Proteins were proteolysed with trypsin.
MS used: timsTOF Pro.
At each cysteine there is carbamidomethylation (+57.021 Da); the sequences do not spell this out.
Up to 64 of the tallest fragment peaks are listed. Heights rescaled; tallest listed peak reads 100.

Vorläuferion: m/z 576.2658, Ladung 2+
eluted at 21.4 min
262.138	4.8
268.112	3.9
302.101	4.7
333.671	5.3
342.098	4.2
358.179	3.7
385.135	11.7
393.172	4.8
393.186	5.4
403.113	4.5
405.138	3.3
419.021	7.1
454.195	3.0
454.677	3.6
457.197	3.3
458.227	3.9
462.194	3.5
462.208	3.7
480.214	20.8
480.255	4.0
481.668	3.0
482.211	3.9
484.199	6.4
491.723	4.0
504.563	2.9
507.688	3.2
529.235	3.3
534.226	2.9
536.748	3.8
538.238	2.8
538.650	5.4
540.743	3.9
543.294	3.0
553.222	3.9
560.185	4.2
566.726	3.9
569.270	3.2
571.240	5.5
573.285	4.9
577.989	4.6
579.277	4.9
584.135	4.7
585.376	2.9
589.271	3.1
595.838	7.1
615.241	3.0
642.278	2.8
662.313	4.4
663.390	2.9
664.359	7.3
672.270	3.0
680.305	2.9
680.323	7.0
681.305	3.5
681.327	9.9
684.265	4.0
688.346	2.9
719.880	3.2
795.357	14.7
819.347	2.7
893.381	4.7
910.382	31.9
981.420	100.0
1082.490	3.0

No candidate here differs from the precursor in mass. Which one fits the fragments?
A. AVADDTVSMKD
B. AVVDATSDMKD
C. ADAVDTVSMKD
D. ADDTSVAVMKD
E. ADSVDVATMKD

AVADDTVSMKD, choice A. The b and y ions that match come to 9 for A, 4 for B, 7 for C, 4 for D and 3 for E.

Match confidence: 0.99
Ion assignments:
981.42  y9
910.38  y8
480.21  y4
795.36  y7
680.32  y6
393.19  y3
579.28  y5
262.14  y2
302.10  internal-ADD
662.31  y6-H2O
482.21  y9-H2O 2+
540.74  y10 2+
462.21  y4-H2O
454.20  b5-H2O